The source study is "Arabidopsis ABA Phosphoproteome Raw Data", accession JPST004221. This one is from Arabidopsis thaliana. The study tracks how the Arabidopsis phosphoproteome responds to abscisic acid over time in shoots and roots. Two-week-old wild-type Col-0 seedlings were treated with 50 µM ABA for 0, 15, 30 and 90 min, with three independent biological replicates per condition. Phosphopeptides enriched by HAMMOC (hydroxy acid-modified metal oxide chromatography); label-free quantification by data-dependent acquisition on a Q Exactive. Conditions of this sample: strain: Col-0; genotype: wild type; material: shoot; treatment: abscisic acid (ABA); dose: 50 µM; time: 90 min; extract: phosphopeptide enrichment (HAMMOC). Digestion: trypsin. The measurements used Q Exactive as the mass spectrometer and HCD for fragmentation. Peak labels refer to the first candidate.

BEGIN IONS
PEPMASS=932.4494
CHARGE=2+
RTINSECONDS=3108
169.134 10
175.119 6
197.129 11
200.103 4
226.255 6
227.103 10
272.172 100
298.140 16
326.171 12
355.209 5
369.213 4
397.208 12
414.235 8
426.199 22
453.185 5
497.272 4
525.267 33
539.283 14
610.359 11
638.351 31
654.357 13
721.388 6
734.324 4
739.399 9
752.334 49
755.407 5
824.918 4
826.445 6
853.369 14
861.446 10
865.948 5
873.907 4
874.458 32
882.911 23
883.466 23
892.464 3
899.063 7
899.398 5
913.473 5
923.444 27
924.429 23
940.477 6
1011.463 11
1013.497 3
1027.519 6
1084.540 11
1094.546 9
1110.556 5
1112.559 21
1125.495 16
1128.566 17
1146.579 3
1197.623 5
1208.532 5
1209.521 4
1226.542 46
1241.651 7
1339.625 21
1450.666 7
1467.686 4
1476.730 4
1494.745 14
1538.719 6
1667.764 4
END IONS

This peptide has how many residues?
Peptide length = 17 residues.

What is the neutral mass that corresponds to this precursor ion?
1862.884 Da. Working: subtract the proton mass 1.00728 from the m/z, then multiply by 2.

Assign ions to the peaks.
ion	m/z
y1	175.119
y2	272.172
y3	453.185
y6	752.334
y10	1125.495
y11	1226.542
y12	1339.625
y13	1467.686
y14	1538.719
y15	1667.764
y16^2	882.911
b2	197.129
b3	326.171
b4	397.208
b5	525.267
b6	638.351
b7	739.399
b9	940.477
b11	1112.559
y3-H3PO4	355.209
y6-H3PO4	654.357
y6-H2O	734.324
y7-H3PO4	755.407
y8-H3PO4	826.445
y9-H3PO4	913.473
y10-H3PO4	1027.519
y11-H3PO4	1128.566
y11-H2O	1208.532
y11-NH3	1209.521
y12-H3PO4	1241.651
y13-NH3	1450.666
y16-H2O^2	873.907
b7-H2O	721.388
b11-H2O	1094.546
b15-H3PO4	1494.745
a2	169.134
a4	369.213
a5	497.272
a6	610.359
precursor-H3PO4^2	883.466
precursor-H2O^2	923.444
int(AQ)	200.103
int(PE)	227.103
int(PEA)	298.140
int(AQIT)	414.235
int(PEAQ)	426.199
int(PEAQI)	539.283

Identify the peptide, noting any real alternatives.
VPEAQITNSATPTTT[Phospho]PR [99%]

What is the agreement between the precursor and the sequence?
Calculated m/z: 932.4460; error: +3.6 ppm.

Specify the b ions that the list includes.
b2, b3, b4, b5, b6, b7, b9 and b11.

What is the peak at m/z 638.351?
m/z 638.351 is labelled b6, which refers to the first 6 residues (VPEAQI), charge 1+.